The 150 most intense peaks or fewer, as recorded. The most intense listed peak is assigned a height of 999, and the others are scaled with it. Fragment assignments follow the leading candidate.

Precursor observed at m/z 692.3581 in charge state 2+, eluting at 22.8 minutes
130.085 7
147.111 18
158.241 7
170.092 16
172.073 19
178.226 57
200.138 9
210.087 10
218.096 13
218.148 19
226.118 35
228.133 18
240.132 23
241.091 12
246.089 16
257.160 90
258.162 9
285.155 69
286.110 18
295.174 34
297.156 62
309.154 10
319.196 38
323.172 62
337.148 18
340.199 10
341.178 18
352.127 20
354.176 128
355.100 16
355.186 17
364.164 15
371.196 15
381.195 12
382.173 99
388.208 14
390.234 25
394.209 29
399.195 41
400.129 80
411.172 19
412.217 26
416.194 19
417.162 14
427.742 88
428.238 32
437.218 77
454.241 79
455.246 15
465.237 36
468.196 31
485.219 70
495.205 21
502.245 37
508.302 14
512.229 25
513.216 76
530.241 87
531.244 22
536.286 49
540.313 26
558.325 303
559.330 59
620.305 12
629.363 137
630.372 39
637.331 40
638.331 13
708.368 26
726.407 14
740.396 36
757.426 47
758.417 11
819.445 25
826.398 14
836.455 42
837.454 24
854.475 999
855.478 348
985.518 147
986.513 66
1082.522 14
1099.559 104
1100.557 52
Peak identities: y1-17 = 130.085, y1 = 147.111, b3 = 172.073, y2-18 = 200.138, y2 = 218.148, internal PQ = 226.118, internal LN = 228.133, a4 = 257.160, a4 13C = 258.162, b4 = 285.155, internal PQA = 297.156, y3 = 319.196, b5-18 = 381.195, b5-17 = 382.173, y4 = 390.234, internal PQAP = 394.209, b5 = 399.195, internal PAATA = 412.217, internal GLNM = 416.194, y9^2 = 427.742, a6 = 502.245, b6-18 = 512.229, b6-17 = 513.216, b6 = 530.241, b6 13C = 531.244, internal PQAPAA = 536.286, y6-18 = 540.313, y6 = 558.325, y6 13C = 559.330, y7 = 629.363, y8-17 = 740.396, y8 = 757.426, b9 = 826.398, y9-18 = 836.455, y9-18 13C = 837.454, y9 = 854.475, y9 13C = 855.478, y10 = 985.518, y10 13C = 986.513, y11-17 = 1082.522, y11 = 1099.559, y11 13C = 1100.557
Top hit: GGGLNMPQAPAATAK
Match confidence: confident
Mods: none
Elemental formula: C58H98N18O19S
Calculated monoisotopic mass: 1382.6976 Da
Precursor error: +2.9 ppm
Share of listed intensity explained: 74%
Backbone bonds with an ion: 11 of 14
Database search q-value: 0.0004
Protein match: Uncharacterized protein (I4F81_010423, A0ACC3CD66)
Protein positions: 688-702

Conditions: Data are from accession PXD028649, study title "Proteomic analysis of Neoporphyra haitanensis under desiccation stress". The analysed material came from Pyropia haitanensis. Sample conditions: material: thalli; treatment: hydrated (control). Protein digestion was performed with trypsin. Fragmentation was carried out by HCD, with Orbitrap Fusion Lumos as the instrument.